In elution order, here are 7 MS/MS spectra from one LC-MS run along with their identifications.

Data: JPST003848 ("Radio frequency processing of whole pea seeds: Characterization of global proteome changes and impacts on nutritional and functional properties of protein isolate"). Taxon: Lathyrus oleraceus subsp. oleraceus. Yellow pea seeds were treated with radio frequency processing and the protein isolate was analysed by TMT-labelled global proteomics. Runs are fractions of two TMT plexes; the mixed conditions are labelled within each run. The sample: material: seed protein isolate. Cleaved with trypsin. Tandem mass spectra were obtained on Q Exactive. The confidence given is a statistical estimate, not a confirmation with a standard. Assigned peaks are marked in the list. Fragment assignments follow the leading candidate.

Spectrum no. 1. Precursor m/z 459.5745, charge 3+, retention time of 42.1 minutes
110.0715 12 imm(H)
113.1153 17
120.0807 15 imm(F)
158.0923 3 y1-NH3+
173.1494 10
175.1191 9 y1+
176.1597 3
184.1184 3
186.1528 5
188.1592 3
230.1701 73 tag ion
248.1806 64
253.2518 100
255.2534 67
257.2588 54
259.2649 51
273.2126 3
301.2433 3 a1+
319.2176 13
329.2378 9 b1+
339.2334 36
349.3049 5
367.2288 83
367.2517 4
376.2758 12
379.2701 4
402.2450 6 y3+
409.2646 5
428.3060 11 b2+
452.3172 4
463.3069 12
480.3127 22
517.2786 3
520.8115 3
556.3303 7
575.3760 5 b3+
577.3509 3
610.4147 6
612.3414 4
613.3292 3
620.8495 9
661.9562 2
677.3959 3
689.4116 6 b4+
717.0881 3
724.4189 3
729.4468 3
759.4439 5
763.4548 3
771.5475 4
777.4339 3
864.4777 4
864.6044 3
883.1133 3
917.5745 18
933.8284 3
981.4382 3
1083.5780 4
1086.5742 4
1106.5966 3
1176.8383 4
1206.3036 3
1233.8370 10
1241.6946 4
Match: [+229.1629]-VVFNC[+45.9877]HQVR, 90%

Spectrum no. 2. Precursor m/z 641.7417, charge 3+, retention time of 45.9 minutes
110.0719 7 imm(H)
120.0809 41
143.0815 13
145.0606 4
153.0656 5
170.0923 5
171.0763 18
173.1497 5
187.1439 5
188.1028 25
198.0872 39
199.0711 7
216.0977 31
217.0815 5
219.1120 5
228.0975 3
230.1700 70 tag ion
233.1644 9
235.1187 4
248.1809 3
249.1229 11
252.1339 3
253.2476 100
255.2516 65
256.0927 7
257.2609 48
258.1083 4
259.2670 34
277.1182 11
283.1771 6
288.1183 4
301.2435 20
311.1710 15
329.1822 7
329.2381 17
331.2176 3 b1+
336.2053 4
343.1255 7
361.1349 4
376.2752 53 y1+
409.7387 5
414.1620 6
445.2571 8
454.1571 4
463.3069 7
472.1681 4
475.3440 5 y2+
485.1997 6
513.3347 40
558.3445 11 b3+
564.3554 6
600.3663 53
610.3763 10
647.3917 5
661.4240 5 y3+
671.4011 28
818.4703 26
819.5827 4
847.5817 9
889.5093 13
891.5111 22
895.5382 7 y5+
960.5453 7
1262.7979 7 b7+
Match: [+229.1629]-TVQLK[+229.1629]PHWVK[+229.1629], 90%
PTMs: a TMT 6/10/11-plex tag on the N-terminus, a TMT 6/10/11-plex tag on K5 and a TMT 6/10/11-plex tag on K10 | Matched intensity: 16% | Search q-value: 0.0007 | Protein match: Hsp70-Hsp90 organizing protein 2 (KIW84_025240, A0A9D4YIN8)

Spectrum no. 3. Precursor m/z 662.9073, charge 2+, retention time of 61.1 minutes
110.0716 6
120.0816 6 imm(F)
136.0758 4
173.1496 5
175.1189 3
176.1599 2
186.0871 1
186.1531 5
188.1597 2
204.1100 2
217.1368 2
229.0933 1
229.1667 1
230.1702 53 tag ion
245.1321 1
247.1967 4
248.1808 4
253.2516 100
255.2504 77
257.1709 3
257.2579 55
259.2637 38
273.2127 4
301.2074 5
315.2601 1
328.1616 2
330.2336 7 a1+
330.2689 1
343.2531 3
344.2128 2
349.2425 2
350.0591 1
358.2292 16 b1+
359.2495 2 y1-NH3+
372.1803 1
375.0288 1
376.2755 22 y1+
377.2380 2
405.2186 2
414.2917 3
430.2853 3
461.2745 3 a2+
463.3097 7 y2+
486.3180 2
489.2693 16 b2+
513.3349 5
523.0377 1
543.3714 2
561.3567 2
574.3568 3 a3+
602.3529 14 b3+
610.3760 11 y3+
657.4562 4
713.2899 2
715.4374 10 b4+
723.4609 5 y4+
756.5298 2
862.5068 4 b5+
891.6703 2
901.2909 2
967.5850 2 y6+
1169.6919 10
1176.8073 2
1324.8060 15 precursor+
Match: [+229.1629]-QMLLFSK[+229.1629], 99%
PTMs: a TMT 6/10/11-plex tag on the N-terminus and a TMT 6/10/11-plex tag on K7 | Matched intensity: 34% | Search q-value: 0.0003 | Protein match: 26S proteasome non-ATPase regulatory subunit 8 A (KIW84_060552, A0A9D5A2Z4)

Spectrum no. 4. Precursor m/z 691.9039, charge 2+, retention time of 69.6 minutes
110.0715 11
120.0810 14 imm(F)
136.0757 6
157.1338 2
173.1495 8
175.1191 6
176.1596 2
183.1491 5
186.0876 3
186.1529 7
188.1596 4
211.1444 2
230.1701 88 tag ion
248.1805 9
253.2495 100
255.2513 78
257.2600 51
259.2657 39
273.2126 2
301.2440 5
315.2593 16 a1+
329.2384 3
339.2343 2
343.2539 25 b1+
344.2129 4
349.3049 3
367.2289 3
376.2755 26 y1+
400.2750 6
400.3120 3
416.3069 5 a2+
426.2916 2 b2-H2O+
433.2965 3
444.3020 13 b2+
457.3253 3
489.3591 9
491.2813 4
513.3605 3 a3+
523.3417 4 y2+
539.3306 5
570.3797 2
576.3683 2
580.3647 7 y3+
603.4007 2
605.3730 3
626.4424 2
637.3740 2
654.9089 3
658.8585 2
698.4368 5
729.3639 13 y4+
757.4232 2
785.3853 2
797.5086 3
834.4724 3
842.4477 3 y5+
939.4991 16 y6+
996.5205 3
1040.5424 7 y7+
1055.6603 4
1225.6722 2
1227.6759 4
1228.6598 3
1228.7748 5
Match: [+229.1629]-ITPIC[+45.9877]GFK[+229.1629], 90%
Probable second peptide in the scan: [+229.1629]-VAIGQVLLSVR (2+, m/z 692.45): y1+ 175.12, b2+ 400.28, b4+ 570.38, b5+ 698.44, b6+ 797.51, y10+ 1055.66

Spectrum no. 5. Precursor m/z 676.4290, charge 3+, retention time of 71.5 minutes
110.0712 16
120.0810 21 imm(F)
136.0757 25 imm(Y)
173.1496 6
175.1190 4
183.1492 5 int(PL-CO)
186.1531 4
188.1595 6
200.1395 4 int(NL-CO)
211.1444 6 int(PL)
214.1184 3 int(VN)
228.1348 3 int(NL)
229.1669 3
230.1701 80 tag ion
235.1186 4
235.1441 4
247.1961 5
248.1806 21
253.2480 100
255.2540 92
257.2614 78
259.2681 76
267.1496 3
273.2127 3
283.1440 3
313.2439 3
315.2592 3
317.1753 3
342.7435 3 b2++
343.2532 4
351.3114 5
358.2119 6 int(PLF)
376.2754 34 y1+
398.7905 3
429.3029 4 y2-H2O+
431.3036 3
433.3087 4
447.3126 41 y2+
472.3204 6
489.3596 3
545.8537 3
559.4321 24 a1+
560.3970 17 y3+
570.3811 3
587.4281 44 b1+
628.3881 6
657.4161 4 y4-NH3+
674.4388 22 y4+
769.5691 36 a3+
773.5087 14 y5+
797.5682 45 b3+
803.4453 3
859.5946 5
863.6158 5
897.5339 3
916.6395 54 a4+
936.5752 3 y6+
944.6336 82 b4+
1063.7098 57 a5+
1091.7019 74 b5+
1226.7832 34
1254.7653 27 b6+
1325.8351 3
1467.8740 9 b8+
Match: [+229.1629]-K[+229.1629]PLFFYVNLAK[+229.1629], 99%
PTMs: a TMT 6/10/11-plex tag on the N-terminus, a TMT 6/10/11-plex tag on K1 and a TMT 6/10/11-plex tag on K11 | Matched intensity: 59% | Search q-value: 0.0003

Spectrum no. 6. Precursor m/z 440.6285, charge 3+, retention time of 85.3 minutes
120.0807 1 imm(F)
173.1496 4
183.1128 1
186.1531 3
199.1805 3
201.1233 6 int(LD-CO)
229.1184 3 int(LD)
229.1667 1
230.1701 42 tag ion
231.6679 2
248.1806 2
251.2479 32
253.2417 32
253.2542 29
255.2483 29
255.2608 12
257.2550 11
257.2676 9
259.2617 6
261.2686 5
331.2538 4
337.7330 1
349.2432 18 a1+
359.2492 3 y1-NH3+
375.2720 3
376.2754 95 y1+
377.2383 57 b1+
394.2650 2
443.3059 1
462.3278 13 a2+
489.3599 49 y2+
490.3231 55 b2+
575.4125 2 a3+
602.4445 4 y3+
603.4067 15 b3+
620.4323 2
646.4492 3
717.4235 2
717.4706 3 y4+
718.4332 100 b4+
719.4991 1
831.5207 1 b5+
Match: [+229.1629]-FILDLLK[+229.1629], 98%
PTMs: a TMT 6/10/11-plex tag on the N-terminus and a TMT 6/10/11-plex tag on K7 | Matched intensity: 70% | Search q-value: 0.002

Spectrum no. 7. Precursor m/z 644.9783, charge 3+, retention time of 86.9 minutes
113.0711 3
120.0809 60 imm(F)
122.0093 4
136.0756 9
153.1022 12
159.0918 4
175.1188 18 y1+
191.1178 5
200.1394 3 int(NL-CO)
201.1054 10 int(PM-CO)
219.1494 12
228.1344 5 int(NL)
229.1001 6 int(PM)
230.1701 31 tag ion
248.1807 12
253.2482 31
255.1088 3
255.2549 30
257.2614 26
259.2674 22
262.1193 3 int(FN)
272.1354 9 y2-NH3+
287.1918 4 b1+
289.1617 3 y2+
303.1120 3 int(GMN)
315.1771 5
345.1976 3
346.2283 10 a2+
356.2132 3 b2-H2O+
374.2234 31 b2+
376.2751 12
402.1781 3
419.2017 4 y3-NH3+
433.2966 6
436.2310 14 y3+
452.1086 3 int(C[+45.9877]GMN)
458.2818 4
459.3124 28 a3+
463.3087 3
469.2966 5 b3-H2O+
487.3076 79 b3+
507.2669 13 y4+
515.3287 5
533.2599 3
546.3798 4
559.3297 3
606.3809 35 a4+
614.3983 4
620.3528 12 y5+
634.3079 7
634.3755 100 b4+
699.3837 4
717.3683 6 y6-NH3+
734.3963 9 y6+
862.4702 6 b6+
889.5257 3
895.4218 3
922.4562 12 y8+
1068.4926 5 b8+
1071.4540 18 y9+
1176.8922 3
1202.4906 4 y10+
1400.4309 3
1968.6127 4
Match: [+229.1629]-GSLFPMC[+45.9877]GMNLAFNR, 90%
Protein match: Probable UDP-arabinopyranose mutase 1 (UPTG, O04300)